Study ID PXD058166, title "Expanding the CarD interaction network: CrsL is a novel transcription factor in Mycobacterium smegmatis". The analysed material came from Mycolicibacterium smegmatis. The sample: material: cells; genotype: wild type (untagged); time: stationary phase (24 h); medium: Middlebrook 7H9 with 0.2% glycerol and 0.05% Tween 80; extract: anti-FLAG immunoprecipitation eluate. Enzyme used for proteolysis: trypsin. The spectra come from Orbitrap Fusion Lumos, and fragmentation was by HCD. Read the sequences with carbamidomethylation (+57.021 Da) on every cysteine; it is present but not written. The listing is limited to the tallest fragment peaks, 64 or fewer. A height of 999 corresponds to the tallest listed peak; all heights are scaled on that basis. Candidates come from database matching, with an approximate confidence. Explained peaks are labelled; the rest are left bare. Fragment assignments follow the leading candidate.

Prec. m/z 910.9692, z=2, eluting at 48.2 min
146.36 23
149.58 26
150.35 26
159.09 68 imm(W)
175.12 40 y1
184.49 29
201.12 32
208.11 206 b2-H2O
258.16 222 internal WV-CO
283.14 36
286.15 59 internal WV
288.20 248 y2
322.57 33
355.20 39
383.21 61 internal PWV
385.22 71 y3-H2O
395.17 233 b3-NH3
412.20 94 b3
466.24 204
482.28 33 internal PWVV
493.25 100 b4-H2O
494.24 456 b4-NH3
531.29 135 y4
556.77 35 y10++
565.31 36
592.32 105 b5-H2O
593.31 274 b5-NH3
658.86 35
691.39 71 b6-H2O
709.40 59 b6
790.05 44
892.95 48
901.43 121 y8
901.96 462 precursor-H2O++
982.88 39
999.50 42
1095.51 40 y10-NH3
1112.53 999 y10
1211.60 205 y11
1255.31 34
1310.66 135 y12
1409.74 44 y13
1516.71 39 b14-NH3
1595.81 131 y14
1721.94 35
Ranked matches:
#1 QPWVVVPNPTGDQDIR (high)
Mods: none
Error: +1.2 ppm
Share of listed intensity explained: 86%
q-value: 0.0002
Source protein: Cytochrome D ubiquinol oxidase subunit 1 (MSMEG_3233, A0QXA8)
Residues: 402-417
Observed mass: 1819.924 Da
Order not shown by the fragments: Q1-P2, P7-N8, P9-D12, Q13-D14